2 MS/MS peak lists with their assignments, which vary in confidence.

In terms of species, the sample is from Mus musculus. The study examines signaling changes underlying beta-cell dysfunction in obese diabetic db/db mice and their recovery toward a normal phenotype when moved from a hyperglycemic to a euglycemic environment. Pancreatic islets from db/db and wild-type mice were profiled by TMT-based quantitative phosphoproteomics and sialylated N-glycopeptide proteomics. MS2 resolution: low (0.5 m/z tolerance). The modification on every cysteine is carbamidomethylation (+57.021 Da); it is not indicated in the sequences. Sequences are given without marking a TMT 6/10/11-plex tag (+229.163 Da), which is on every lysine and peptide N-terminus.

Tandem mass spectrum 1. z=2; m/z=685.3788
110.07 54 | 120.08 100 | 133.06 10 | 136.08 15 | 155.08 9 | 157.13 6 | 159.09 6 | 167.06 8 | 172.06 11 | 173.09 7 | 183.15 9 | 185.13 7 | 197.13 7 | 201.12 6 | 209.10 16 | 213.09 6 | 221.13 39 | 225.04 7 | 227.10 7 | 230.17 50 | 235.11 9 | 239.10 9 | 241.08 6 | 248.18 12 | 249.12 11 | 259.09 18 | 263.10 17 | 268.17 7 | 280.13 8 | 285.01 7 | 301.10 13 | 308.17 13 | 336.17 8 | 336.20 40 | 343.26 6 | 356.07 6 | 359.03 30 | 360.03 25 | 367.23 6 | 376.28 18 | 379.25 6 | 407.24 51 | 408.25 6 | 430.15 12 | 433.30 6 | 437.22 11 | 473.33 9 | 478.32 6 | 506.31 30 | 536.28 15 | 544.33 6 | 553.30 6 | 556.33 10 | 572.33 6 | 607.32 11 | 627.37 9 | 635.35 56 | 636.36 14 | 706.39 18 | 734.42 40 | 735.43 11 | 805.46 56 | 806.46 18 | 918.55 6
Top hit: EM[+15.9949]EVM[+15.9949]LK, very high, 99%
Identified fragments: 376.28 y1 +K | 506.31 b2 +EM[+15.9949] | 635.35 b3 +E | 734.42 b4 +V | 478.32 a2 | 607.32 a3 | 706.39 a4

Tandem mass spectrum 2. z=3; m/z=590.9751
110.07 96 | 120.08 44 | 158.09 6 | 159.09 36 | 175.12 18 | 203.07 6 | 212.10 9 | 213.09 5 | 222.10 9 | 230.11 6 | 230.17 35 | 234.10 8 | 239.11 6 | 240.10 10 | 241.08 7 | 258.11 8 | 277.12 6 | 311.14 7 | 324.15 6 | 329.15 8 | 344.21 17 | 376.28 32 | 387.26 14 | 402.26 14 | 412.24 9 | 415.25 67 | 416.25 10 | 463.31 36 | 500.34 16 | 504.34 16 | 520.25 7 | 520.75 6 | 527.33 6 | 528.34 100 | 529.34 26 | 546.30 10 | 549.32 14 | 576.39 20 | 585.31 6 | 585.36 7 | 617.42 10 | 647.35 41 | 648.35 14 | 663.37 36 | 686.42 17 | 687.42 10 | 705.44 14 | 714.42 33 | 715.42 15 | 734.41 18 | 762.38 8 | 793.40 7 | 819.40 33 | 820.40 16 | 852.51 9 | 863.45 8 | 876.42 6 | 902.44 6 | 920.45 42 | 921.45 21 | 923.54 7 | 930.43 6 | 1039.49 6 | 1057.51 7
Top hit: QECSS[+79.9663]RPLQK, low, 55%; NAT[+79.9663]VRTAMSLIER, very low, 15%; QECS[+79.9663]SRPLQK, very low, 5%; none of these, very low, 25%
Identified fragments (first sequence): 376.28 y1 +K | 504.34 y2 +Q | 617.42 y3 +L | 714.42 y4 +P | 647.35 b3 +QEC | 734.41 b4 +S | 1057.51 b6 +S[+79.9663]R | 402.26 b5-H3PO4++ | 1039.49 b6-H2O | 520.25 b6-H2O++ | 585.36 b8-H3PO4++ | 648.35 b3 13C | 715.42 y4 13C